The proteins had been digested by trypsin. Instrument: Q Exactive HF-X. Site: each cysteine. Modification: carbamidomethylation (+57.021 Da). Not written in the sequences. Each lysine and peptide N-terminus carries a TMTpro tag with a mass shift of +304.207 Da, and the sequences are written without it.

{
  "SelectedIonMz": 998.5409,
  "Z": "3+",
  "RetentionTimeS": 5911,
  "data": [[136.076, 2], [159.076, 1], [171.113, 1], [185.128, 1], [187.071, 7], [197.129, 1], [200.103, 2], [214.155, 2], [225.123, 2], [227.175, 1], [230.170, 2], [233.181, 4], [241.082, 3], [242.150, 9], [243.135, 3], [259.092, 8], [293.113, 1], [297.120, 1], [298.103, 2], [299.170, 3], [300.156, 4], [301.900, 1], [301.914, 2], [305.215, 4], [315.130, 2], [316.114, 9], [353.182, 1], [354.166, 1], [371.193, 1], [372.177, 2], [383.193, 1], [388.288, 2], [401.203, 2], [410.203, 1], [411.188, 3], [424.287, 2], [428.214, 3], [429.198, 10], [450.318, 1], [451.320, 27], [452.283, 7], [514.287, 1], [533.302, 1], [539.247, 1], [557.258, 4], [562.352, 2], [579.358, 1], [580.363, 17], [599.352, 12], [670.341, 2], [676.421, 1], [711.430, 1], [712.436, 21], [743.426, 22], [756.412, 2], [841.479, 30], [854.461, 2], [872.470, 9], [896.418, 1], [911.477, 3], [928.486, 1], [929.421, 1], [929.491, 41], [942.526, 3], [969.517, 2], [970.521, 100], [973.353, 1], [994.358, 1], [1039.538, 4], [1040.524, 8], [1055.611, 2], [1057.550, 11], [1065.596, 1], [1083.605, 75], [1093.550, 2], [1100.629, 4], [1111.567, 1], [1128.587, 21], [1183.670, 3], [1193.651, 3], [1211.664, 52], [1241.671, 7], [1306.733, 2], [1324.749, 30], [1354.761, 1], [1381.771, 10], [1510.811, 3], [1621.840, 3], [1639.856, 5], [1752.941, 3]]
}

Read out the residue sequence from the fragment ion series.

Precursor m/z = 998.5409, charge = 3+, neutral mass = 2992.601 Da.

Reading the y ions from the C-terminus, with water plus a proton (19.018) as the start:
y1 451.320: +432.302 = K(+304.21)
y2 580.363: +129.043 = E
y3 743.426: +163.063 = Y
y4 872.470: +129.044 = E
y5 929.491: +57.021 = G
y6 1057.550: +128.059 = Q
y7 1128.587: +71.037 = A
y8 1241.671: +113.084 = L/I
y9 1354.761: +113.090 = L/I
How far from the last y ion to MH+? 1638.85 = an unassigned stretch

Beginning at a proton (1.007), read the b ions from the N-terminus:
b1 452.283: +451.276 = F with the terminal +304.21
b2 599.352: +147.069 = F
b3 712.436: +113.084 = L/I
b4 841.479: +129.043 = E
b5 970.521: +129.042 = E
b6 1083.605: +113.084 = L/I
b7 1211.664: +128.059 = Q
b8 1324.749: +113.085 = L/I
b9 1381.771: +57.022 = G
b10 1510.811: +129.040 = E
b11 1639.856: +129.045 = E
b12 1752.941: +113.085 = L/I

The matched peptide reads FFLEEIQLGEELLAQGEYEK and has a calculated mass of 2992.593 Da. Caveat: nothing in these steps tells L from I.

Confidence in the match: very strong, 99%
Fragment ions:
* 970.521 = b5
* 1083.605 = b6
* 1211.664 = b7
* 929.491 = y5
* 841.479 = b4
* 1324.749 = b8
* 451.320 = y1
* 743.426 = y3
* 712.436 = b3
* 1128.587 = y7
* 580.363 = y2
* 599.352 = b2
* 1057.550 = y6
* 429.198 = int LGEE
* 1381.771 = b9
* 872.470 = y4
* 242.150 = int IQ
* 316.114 = int GEE
* 259.092 = int EE
* 1040.524 = y6-NH3
* 1241.671 = y8
* 452.283 = b1
* 187.071 = int GE
* 1639.856 = b11
* 1039.538 = y6-H2O
* 305.215 = tag ion
* 300.156 = int LGE
* 1510.811 = b10
* 1183.670 = a7
* 942.526 = a5
* 1752.941 = b12
* 1193.651 = b7-H2O
* 299.170 = int QLG
* 243.135 = int LE
* 241.082 = int EE-H2O
* 911.477 = y5-H2O
* 428.214 = int QLGE
* 1621.840 = b11-H2O
* 1055.611 = a6
* 372.177 = int LEE
* 136.076 = imm Y
* 562.352 = y2-H2O
* 854.461 = y4-H2O
* 214.155 = int IQ-CO
* 1306.733 = b8-H2O
* 315.130 = int QGE
* 298.103 = int GEE-H2O
* 225.123 = int LE-H2O
* 424.287 = a1
* 200.103 = int AQ
* 227.175 = int LL
* 371.193 = int EIQ
* 354.166 = int LEE-H2O
* 1354.761 = y9
* 159.076 = int GE-CO
* 353.182 = int EIQ-H2O
* 185.128 = int LA
* 171.113 = int LG
* 293.113 = int EY
* 1111.567 = y7-NH3
* 1065.596 = b6-H2O
* 297.120 = int QGE-H2O